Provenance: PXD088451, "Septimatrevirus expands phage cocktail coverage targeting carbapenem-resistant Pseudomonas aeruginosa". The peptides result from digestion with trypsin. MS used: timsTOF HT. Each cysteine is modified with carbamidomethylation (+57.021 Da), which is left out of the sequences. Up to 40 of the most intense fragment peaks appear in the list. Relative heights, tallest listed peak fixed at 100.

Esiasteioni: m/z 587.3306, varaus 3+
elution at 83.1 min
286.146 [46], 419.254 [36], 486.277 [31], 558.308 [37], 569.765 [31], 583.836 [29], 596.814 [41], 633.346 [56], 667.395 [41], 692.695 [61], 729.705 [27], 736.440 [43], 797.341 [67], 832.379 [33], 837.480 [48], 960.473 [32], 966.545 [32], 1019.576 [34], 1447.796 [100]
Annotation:
419.254 → y7++
596.814 → y10++
667.395 → y5+
966.545 → y8+
1447.796 → y13+
Hits:
- AQLAIAPEEVAEILHR (confidence 90%)
Theoretical neutral mass: 1758.9628 Da | Share of listed intensity explained: 30% | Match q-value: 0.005 | Residues whose order the peaks leave open: A1-L3, A4-A6, P7-E8, V10-A11, E12-R16